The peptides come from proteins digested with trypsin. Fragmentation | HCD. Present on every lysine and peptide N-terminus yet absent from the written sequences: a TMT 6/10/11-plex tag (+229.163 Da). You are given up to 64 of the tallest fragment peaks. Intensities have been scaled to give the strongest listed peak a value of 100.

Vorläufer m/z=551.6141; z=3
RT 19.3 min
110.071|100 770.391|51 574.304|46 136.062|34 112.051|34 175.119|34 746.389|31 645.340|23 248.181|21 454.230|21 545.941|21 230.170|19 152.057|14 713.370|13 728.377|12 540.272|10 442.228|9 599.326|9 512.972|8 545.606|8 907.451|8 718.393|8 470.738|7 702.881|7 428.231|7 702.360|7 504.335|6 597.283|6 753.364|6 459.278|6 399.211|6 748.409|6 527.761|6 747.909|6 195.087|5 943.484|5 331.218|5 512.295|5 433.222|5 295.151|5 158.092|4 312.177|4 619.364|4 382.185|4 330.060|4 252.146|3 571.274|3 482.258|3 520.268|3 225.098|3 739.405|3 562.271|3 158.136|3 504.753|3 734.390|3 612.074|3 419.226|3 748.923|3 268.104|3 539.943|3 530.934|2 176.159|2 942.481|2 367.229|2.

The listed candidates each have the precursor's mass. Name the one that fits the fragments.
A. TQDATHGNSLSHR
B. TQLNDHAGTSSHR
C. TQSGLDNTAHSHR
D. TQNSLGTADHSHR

Answer: A

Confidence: fairly high
Peak identities:
175.119,y1
312.177,y2
399.211,y3
512.295,y4
599.326,y5
713.370,y6
770.391,y7
907.451,y8
454.230,y8++
504.753,y9++
540.272,y10++
331.218,b1
459.278,b2
574.304,b3
645.340,b4
746.389,b5
442.228,b6++
470.738,b7++
527.761,b8++
571.274,b9++
158.092,y1-NH3
295.151,y2-NH3
382.185,y3-NH3
753.364,y7-NH3
728.377,b5-H2O
433.222,b6-H2O++
562.271,b9-H2O++
718.393,a5
545.941,p-NH3+++
195.087,HG internal
225.098,SH internal
110.071,Imm-H
230.170,cleaved tag